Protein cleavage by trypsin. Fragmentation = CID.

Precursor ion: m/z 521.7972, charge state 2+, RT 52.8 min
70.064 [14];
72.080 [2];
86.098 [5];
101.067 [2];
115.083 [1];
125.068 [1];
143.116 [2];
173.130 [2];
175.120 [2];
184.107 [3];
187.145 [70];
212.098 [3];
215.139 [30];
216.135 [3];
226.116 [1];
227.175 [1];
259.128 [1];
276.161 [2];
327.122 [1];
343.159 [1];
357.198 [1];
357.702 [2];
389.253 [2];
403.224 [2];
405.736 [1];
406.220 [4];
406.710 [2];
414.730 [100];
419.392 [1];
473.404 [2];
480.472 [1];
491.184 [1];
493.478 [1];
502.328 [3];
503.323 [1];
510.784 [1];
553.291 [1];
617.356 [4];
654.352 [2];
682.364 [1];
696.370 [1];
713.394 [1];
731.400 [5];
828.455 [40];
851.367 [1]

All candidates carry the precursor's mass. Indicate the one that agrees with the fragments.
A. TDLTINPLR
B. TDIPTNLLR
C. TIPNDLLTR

C, which is TIPNDLLTR. Ion types: b and y; matched: 1 for A, 1 for B and 10 for C.

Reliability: very high, 99%
Fragment annotation: 70.064 = immonium P, 86.098 = immonium L/I, 175.120 = y1, 187.145 = a2, 215.139 = b2, 227.175 = int LL, 276.161 = y2, 343.159 = int NDL, 357.198 = y6-H2O++, 389.253 = y3, 406.220 = y7-NH3++, 414.730 = y7++, 502.328 = y4, 617.356 = y5, 654.352 = b6, 713.394 = y6-H2O, 731.400 = y6, 828.455 = y7